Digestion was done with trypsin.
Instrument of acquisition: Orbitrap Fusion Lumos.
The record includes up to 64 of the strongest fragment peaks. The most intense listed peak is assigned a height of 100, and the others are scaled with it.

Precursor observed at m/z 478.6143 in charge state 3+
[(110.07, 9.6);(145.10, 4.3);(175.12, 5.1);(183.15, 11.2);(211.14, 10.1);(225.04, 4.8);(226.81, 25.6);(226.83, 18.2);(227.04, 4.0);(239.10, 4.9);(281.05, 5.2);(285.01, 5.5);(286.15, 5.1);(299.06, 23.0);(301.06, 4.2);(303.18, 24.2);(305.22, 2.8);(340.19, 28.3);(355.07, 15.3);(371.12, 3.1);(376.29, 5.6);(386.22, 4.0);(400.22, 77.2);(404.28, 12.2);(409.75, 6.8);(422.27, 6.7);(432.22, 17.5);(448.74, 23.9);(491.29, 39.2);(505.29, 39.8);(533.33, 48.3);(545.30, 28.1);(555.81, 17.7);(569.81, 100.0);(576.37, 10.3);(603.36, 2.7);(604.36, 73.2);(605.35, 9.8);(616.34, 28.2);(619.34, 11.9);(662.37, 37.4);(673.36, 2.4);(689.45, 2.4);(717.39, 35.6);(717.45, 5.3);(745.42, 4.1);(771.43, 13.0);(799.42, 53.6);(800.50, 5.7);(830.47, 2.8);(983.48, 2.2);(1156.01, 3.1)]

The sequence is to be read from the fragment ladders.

For the precursor at m/z 478.6143 in charge state 3+, the neutral mass is 1432.821 Da.

y ions, from the C-terminus, starting at water plus a proton (19.018):
y1 175.12: +156.10 = R
y2 303.18: +128.06 = Q
y3 432.22: +129.04 = E
y4 545.30: +113.08 = L/I
y5 616.34: +71.04 = A
y6 717.39: +101.05 = T
y7 830.47: +113.08 = L/I
Beyond the last y ion, up to the whole peptide (MH+): 603.36 = a gap that may be L/I + W, after taking off the terminal +304.21 (this step gives no order)

We read the b series from the N-terminus, starting from a proton (1.007):
b1 404.28: +403.27 = V with the terminal +304.21
b2 533.33: +129.05 = E
b3 604.36: +71.03 = A
b4 717.45: +113.09 = L/I

Peptide match [+304.2071]-VEAITAIEQR; calc. mass 1432.821 Da. The mass differences alone cannot distinguish L from I.

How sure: almost certain, 99%
Explained peaks: 175.12 = y(1) | 303.18 = y(2) | 432.22 = y(3) | 545.30 = y(4) | 616.34 = y(5) | 717.39 = y(6) | 830.47 = y(7) | 404.28 = b(1) | 533.33 = b(2) | 604.36 = b(3) | 717.45 = b(4) | 286.15 = y(2)-17 | 376.29 = a(1) | 576.37 = a(3) | 689.45 = a(4) | 305.22 = tag ion